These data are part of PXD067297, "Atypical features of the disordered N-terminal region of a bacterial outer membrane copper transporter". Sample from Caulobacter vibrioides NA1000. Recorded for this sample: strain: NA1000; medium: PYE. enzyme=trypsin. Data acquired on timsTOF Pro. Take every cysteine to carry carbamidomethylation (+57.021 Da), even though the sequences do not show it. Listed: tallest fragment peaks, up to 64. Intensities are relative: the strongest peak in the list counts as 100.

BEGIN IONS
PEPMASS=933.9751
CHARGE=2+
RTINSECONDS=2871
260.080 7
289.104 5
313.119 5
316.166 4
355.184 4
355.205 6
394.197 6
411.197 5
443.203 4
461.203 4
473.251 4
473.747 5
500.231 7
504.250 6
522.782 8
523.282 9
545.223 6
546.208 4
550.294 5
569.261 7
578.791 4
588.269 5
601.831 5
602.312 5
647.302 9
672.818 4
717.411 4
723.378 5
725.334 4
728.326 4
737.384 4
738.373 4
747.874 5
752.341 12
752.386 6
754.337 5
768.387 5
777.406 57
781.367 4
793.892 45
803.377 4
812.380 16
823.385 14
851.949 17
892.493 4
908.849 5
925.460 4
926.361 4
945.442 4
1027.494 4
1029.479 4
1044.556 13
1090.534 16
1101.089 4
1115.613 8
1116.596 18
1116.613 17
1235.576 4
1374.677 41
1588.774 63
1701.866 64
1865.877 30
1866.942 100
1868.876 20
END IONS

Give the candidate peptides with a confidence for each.
RPTPPPMPAVASGDVDLF - 99%

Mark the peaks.
m/z 1866.942: p
m/z 1701.866: b17
m/z 1588.774: b16
m/z 777.406: b7
m/z 1374.677: b14
m/z 1090.534: y11
m/z 823.385: y8
m/z 1044.556: b10
m/z 752.341: y7
m/z 523.282: b10^2+ isotope
m/z 647.302: y6-H2O
m/z 1115.613: b11
m/z 522.782: b10^2+
m/z 355.205: b3
m/z 394.197: y3
m/z 601.831: b12^2+
m/z 737.384: b15^2+
m/z 473.251: b9^2+
m/z 925.460: p-NH3^2+

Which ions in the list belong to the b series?
b3, b7, b9, b10, b11, b12, b14, b15, b16 and b17.